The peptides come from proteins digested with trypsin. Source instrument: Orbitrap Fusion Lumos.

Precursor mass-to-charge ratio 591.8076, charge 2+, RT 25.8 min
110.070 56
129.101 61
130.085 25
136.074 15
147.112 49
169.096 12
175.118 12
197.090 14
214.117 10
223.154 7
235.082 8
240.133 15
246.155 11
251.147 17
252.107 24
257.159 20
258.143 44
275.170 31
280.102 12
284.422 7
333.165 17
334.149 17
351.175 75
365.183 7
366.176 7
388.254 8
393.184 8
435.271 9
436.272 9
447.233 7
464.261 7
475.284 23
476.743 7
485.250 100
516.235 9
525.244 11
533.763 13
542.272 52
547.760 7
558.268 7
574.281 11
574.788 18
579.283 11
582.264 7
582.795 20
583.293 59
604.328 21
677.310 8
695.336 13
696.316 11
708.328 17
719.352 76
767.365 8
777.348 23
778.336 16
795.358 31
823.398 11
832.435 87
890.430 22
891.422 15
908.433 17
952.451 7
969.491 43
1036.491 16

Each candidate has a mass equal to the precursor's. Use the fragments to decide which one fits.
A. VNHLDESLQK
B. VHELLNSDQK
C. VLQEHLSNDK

A fits best. Number of matched b and y ions: 18 for A, 6 for B and 3 for C.

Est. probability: 99%
Fragment annotation:
m/z 110.070: imm H
m/z 129.101: y1-H2O
m/z 130.085: y1-NH3
m/z 147.112: y1
m/z 197.090: b2-NH3
m/z 214.117: b2
m/z 223.154: HL-CO internal
m/z 251.147: HL internal
m/z 252.107: NH internal
m/z 257.159: y2-H2O
m/z 258.143: y2-NH3
m/z 275.170: y2
m/z 333.165: b3-H2O
m/z 334.149: b3-NH3
m/z 351.175: b3
m/z 366.176: HLD internal
m/z 388.254: y3
m/z 447.233: b4-NH3
m/z 464.261: b4
m/z 475.284: y4
m/z 476.743: y8-NH3(2+)
m/z 485.250: y8(2+)
m/z 533.763: y9-NH3(2+)
m/z 542.272: y9(2+)
m/z 579.283: b5
m/z 582.795: parent-H2O(2+)
m/z 583.293: parent-NH3(2+)
m/z 604.328: y5
m/z 708.328: b6
m/z 719.352: y6
m/z 767.365: a7
m/z 777.348: b7-H2O
m/z 778.336: b7-NH3
m/z 795.358: b7
m/z 832.435: y7
m/z 890.430: b8-H2O
m/z 891.422: b8-NH3
m/z 908.433: b8
m/z 969.491: y8
m/z 1036.491: b9